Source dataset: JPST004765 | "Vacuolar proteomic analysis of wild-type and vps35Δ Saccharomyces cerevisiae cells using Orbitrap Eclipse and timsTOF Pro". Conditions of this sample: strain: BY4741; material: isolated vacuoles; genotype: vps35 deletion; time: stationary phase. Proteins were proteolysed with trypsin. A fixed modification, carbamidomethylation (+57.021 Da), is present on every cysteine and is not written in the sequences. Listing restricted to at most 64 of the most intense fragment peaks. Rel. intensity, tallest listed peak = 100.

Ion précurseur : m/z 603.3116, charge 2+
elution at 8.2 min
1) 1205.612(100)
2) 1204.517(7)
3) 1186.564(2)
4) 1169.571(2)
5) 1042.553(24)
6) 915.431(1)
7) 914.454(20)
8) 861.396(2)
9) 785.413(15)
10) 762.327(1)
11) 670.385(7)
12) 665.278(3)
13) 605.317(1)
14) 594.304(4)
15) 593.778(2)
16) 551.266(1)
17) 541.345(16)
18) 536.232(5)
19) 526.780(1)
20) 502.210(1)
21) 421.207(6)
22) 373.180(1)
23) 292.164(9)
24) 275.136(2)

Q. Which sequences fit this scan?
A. YKEDEPVVAR (confidence 0.99)

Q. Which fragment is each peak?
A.
1205.612	precursor
1042.553	y9
914.454	y8
541.345	y5
785.413	y7
292.164	b2
670.385	y6
421.207	b3
536.232	b4
594.304	precursor-H2O++
665.278	b5
861.396	b7
275.136	b2-NH3
502.210	internal KEDE
762.327	b6

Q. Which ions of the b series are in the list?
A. b2, b3, b4, b5, b6 and b7.